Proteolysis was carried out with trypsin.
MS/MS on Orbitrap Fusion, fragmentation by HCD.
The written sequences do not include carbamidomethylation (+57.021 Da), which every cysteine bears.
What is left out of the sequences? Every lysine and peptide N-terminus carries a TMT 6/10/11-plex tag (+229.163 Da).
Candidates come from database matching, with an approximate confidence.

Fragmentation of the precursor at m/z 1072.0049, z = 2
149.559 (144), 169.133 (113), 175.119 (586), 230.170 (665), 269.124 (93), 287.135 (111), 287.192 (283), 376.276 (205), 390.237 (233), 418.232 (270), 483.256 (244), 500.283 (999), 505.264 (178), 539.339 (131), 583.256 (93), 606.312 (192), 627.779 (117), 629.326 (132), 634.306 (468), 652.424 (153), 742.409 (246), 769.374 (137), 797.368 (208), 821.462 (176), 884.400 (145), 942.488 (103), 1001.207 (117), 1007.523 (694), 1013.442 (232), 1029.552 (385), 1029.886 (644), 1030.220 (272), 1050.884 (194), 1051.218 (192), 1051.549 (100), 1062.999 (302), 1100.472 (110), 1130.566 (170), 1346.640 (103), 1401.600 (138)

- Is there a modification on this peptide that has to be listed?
  No modifications to list.

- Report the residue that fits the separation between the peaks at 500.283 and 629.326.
  The spacing of 129.043 matches glutamate (E), whose residue mass is 129.043.

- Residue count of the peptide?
  Number of residues: 17.

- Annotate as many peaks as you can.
  y(1) = 175.119 | y(4) = 500.283 | y(5) = 629.326 | y(6) = 742.409 | y(8) = 942.488 | y(10) = 1130.566 | y(12) = 1346.640 | b(1) = 287.192 | b(2) = 418.232 | b(3) = 505.264 | b(4) = 634.306 | b(5) = 797.368 | b(6) = 884.400 | b(7) = 1013.442 | b(8) = 1100.472 | b(11) = 1401.600 | y(2)-NH3 = 287.135 | y(4)-NH3 = 483.256 | a(2) = 390.237 | a(4) = 606.312 | a(5) = 769.374 | precursor-H2O++ = 1062.999 | intact tag = 230.170

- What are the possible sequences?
  GMSEYSESTAEIEPVER
Confidence: 0.99

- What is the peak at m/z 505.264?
  The ion at m/z 505.264 is b(3), corresponding to the first 3 residues (GMS), charge 1+.

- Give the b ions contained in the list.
  b1, b2, b3, b4, b5, b6, b7, b8 and b11.